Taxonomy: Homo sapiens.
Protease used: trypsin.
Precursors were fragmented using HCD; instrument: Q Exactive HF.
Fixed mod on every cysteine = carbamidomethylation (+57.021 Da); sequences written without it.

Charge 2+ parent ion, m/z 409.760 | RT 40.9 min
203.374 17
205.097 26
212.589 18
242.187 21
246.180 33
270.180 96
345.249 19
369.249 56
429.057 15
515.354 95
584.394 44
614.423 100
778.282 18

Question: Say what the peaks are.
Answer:
ion	m/z
b2	205.097
int VK[Acetyl]-CO	242.187
y2	246.180
int VK[Acetyl]	270.180
y3	345.249
int VK[Acetyl]V	369.249
y4	515.354
y5	614.423

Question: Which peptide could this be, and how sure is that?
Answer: GFVK[Acetyl]VVK
Confidence in the match: firm

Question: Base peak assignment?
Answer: m/z 614.423 is due to y5, that is, the last 5 residues (VKVVK), charge 1+.

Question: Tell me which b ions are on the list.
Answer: b2.

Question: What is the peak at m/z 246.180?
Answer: The ion observed at m/z 246.180 is y2. It represents the last 2 residues (VK), charge 1+.

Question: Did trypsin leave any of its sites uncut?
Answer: The peptide contains none.